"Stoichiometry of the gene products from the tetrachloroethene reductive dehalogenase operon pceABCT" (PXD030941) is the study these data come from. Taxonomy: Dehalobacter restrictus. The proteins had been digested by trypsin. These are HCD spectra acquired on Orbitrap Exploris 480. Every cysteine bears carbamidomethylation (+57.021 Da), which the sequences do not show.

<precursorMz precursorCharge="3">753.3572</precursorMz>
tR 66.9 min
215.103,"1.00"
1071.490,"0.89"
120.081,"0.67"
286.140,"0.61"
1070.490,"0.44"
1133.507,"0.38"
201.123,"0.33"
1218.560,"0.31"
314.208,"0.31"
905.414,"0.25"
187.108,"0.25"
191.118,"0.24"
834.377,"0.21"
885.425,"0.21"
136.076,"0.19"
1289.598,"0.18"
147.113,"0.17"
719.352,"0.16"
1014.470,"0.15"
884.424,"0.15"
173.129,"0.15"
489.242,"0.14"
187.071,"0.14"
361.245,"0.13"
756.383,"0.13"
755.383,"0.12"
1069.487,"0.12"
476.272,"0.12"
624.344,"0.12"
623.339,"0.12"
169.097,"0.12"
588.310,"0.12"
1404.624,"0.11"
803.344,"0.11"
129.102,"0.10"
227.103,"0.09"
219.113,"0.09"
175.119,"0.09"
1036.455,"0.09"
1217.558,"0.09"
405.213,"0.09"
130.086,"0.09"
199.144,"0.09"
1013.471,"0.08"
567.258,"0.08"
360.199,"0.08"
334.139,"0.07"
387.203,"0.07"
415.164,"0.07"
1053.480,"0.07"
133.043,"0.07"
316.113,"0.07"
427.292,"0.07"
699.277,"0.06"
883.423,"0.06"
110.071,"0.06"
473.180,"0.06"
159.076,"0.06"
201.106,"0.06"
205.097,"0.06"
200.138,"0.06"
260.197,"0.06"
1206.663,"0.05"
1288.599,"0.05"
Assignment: TVLLPEPSAGCPMADMVEANR
Reliability: 99%
Next best: none
PTMs: only the fixed ones | Chemical formula: C94H156N26O32S3 | Matched intensity: 29% | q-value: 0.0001 | Source protein: Quinolinate synthase (nadA, A0A857DM01) | Protein positions: 81-101 | Order taken from the database: T1-V2, P5-E6, P7-C11, A19-N20
Matched peaks:
m/z 133.043: C(cam) immonium
m/z 173.129: a2
m/z 175.119: y1
m/z 201.123: b2
m/z 314.208: b3
m/z 360.199: y3
m/z 415.164: internal-PMAD
m/z 427.292: b4
m/z 473.180: internal-PSAGC
m/z 489.242: y4
m/z 567.258: y10++
m/z 588.310: y5
m/z 719.352: y6
m/z 803.344: y15++
m/z 834.377: y7
m/z 905.414: y8
m/z 1036.455: y9
m/z 1070.490: y20-NH3++
m/z 1133.507: y10